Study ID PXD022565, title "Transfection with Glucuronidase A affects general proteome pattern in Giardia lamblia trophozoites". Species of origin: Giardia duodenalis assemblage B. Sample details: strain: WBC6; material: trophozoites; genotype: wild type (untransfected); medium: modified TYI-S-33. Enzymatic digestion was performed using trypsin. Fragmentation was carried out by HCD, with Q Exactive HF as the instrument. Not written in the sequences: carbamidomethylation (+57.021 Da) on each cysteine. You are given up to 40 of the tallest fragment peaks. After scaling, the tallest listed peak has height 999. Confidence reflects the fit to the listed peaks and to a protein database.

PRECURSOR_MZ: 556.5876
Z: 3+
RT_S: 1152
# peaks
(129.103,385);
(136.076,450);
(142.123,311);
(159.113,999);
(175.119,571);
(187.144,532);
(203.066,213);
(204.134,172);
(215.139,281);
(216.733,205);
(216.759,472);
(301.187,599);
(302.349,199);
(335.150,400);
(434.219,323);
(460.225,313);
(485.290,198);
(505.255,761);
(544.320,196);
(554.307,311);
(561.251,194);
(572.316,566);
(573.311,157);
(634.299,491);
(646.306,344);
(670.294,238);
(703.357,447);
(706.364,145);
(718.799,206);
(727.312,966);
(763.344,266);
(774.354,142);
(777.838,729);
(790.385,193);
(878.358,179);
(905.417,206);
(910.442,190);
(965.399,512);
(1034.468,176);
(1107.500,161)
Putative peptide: RITNSMSDEEAVCR - 0.99
Calculated monoisotopic mass: 1666.7403 Da
Explained intensity: 40%
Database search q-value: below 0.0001
Order taken from the database: R1-N4
Annotation: 175.119 (y(1) +R); 335.150 (y(2) +C); 434.219 (y(3) +V); 505.255 (y(4) +A); 634.299 (y(5) +E); 763.344 (y(6) +E); 878.358 (y(7) +D); 965.399 (y(8) +S); 485.290 (b(4)); 572.316 (b(5) +S); 703.357 (b(6) +M); 790.385 (b(7) +S); 905.417 (b(8) +D); 1034.468 (b(9) +E); 554.307 (b(5)-H2O); 544.320 (a(5))